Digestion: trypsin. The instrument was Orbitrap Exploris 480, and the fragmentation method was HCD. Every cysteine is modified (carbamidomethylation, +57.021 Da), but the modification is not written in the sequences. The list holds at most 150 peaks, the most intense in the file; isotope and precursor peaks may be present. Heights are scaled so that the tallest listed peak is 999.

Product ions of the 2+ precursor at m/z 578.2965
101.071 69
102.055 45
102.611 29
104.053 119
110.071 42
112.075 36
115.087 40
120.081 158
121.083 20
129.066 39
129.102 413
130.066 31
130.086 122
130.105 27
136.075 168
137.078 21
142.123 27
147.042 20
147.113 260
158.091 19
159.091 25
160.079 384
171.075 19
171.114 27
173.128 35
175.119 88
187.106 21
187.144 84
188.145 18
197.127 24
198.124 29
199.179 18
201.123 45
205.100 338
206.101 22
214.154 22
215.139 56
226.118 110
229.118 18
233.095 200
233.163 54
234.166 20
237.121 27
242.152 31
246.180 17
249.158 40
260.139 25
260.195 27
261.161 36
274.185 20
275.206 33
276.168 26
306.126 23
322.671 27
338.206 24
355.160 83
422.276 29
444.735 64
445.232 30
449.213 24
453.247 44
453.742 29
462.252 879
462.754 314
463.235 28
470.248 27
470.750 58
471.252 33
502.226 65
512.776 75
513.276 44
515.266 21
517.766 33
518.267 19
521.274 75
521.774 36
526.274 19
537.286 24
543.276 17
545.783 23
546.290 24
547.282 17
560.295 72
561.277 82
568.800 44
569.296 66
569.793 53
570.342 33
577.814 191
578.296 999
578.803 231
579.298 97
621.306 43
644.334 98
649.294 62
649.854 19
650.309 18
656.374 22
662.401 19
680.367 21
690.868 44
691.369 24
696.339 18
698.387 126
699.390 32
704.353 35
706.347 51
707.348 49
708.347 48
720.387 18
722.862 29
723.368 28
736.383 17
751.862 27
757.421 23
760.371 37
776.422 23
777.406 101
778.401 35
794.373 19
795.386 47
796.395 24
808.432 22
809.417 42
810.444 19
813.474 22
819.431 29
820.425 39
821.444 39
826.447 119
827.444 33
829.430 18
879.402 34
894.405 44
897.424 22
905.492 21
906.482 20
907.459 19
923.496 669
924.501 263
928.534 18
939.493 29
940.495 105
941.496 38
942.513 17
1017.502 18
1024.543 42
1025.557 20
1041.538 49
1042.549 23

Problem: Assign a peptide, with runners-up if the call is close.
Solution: MTPQEFFKK - 0.99

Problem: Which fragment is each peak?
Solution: imm Q (101.071), imm E (102.055), imm M (104.053), imm F (120.081), imm F 13C (121.083), y1-H2O (129.102), y1-NH3 (130.086), y1-H2O 13C (130.105), y1 (147.113), PQ-CO internal (198.124), a2 (205.100), a2 13C (206.101), PQ internal (226.118), b2 (233.095), y2 (275.206), FK internal (276.168), PQE internal (355.160), y3 (422.276), y7-H2O²⁺ (453.247), y7-NH3²⁺ (453.742), y7²⁺ (462.252), y7²⁺ 13C (462.754), PQEF internal (502.226), y8²⁺ (512.776), y8²⁺ 13C (513.276), precursor-H2O²⁺ (569.296), precursor-H2O²⁺ 13C (569.793), precursor²⁺ (578.296), precursor²⁺ 13C (578.803), PQEFF internal (649.294), y5 (698.387), y5 13C (699.390), y6-H2O (808.432), y6-NH3 (809.417), y6 (826.447), y6 13C (827.444), y7-H2O (905.492), y7 (923.496), y7 13C (924.501), y8 (1024.543)

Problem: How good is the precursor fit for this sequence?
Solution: The mass error is -0.8 ppm, as the calculated m/z is 578.2970.